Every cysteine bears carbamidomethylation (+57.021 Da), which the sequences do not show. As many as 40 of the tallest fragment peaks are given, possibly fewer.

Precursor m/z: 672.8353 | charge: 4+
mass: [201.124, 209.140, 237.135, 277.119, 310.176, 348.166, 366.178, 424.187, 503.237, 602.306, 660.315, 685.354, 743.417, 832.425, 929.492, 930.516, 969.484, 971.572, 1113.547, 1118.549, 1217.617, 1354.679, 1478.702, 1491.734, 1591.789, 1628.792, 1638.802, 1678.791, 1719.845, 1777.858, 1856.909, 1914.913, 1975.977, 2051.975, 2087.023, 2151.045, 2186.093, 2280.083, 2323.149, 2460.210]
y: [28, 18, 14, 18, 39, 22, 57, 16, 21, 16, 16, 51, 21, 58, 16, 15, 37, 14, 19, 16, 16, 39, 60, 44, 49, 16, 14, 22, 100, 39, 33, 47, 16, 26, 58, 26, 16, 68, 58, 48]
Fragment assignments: 1719.85 (b14+), 2280.08 (b18+), 1478.70 (b12+), 832.43 (y6+), 2087.02 (y16+), 2323.15 (y18+), 366.18 (b3+), 685.35 (y5+), 1591.79 (b13+), 2460.21 (y19+), 310.18 (y2+), 969.48 (y7+), 1856.91 (b15+), 201.12 (a2+), 2151.05 (b17+), 348.17 (b3-H2O+), 503.24 (b4+), 209.14 (HV-CO internal), 277.12 (EF internal), 2186.09 (y17+), 424.19 (FFE internal), 602.31 (b5+), 237.14 (HV internal)
Sequences that fit:
1. DIHHVSEFDRLEIQHFFEVYK (99%)
Modifications: none; Calculated monoisotopic mass: 2687.3132 Da; Error: -0.4 ppm; Share of listed intensity explained: 70%; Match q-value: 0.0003; Protein: Inorganic pyrophosphatase (ppa, A0ABY3Z654); Residues: 107-127; Organism: Streptomyces rimosus; Observed mass: 2687.312 Da

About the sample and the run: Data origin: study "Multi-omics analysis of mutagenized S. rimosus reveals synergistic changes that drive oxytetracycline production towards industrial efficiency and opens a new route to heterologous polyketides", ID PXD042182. The material is from Streptomyces rimosus subsp. rimosus. The sample: material: cells. Cleavage enzyme: trypsin. Which instrument? Q Exactive HF. Fragment m/z values are singly charged equivalents where a charge could be assigned, and as recorded otherwise.